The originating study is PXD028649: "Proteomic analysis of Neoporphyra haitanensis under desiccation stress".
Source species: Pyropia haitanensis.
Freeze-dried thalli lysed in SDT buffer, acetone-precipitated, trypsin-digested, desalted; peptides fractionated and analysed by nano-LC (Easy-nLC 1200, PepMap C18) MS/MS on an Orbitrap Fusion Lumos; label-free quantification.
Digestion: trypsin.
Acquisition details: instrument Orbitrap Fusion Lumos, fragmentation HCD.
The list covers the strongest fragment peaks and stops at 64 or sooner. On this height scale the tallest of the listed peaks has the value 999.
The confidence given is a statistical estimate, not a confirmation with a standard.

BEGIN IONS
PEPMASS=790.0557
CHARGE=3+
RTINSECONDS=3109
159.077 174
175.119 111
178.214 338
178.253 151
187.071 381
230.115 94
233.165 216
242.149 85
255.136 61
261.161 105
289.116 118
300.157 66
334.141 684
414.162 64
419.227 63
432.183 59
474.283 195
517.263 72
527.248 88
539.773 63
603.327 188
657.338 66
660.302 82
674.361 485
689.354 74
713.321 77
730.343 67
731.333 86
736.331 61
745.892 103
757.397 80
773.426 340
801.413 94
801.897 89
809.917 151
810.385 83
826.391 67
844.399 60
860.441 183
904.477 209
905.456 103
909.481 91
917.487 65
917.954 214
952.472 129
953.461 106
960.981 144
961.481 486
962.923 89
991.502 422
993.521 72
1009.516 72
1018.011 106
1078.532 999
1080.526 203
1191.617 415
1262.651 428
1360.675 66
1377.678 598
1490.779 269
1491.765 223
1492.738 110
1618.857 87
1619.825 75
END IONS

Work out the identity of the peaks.
159.077 -> a2 | 175.119 -> y1 | 187.071 -> b2 | 230.115 -> int. TQ | 233.165 -> int. FL-CO | 242.149 -> int. QL | 261.161 -> int. FL | 300.157 -> int. LDA | 334.141 -> b3 | 474.283 -> y4 | 539.773 -> y10^2+ | 603.327 -> y5 | 657.338 -> y6-NH3 | 674.361 -> y6 | 689.354 -> y13^2+ | 745.892 -> y14^2+ | 773.426 -> y7 | 801.413 -> y15-NH3^2+ | 809.917 -> y15^2+ | 860.441 -> y16^2+ | 904.477 -> y8 | 917.954 -> y17^2+ | 952.472 -> y18-H2O^2+ | 961.481 -> y18^2+ | 991.502 -> y9 | 1009.516 -> y19-NH3^2+ | 1018.011 -> y19^2+ | 1078.532 -> y10 | 1191.617 -> y11 | 1262.651 -> y12 | 1360.675 -> y13-NH3 | 1377.678 -> b13 | 1490.779 -> y14

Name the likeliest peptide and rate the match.
* GEFLSN[Deamidated]TQLDALSSMVAEGNKR (confidence 0.98)